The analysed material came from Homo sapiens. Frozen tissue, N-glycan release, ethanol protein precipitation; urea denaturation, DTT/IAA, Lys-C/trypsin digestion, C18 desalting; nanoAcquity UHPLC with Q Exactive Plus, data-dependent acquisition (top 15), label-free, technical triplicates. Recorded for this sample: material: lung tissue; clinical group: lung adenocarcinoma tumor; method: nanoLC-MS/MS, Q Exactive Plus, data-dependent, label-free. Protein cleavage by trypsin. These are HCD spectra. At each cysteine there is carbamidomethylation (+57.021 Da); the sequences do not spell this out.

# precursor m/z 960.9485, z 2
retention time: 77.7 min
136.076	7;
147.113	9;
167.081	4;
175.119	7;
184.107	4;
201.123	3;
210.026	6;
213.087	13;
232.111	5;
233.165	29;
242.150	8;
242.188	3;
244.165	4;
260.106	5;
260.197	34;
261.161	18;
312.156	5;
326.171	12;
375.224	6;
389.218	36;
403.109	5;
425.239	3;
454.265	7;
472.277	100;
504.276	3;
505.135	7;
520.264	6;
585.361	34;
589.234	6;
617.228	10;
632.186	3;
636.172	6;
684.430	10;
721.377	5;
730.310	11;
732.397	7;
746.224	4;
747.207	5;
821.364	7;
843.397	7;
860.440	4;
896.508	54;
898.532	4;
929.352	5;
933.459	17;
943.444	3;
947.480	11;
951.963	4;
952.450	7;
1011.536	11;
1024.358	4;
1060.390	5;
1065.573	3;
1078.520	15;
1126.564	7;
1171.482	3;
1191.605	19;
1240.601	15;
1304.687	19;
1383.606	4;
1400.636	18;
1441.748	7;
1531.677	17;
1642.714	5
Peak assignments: {"y4": 472.277, "y8": 896.508, "b3": 389.218, "y5": 585.361, "y2": 260.197, "a2": 233.165, "y12": 1400.636, "b2": 261.161, "y13": 1531.677, "y11": 1240.601, "DP internal": 213.087, "LPD internal": 326.171, "y9": 1011.536, "y6": 684.430, "y1": 147.113, "LQ internal": 242.150, "y10": 1126.564, "CNDD internal": 505.135, "y14-H2O 2+": 821.364, "y4-H2O": 454.265, "b4": 520.264, "y3": 375.224, "QM internal": 260.106, "PDV internal": 312.156, "QM-CO internal": 232.111, "y12-NH3": 1383.606, "PDVL internal": 425.239, "y2-H2O": 242.188}
Peptide candidates:
1) FLQMCNDDPDVLPDLK isolated at M+1, 90%
Calculated monoisotopic mass: 1918.8805 Da; Backbone bonds with an ion: 13 of 15; Protein: 2-oxoglutarate dehydrogenase complex component E1 (OGDH, Q02218); Species: Homo sapiens; Neutral mass: 1919.882 Da (M+1 peak); Residues whose order the peaks leave open: F1-L2, P9-D10